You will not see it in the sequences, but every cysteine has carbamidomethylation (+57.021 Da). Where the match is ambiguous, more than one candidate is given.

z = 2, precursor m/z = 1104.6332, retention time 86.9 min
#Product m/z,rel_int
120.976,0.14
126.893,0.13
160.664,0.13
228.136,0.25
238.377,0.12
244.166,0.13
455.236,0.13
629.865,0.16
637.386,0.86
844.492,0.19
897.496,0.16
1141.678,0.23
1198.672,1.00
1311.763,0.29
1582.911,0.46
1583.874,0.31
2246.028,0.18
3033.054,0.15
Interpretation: VQITAIGDVLGPSIN[Deamidated]GLASLIR - 70%
Neutral mass: 2207.252 Da
Fragment ions: y8 844.492, y11 1141.678, y12 1198.672, y13 1311.763, y16 1582.911, b2 228.136, b9 897.496

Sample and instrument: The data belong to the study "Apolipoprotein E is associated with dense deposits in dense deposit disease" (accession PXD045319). Sample source (organism): Homo sapiens. The sample: material: laser-microdissected glomeruli (FFPE kidney biopsy). Proteolytic enzyme: trypsin.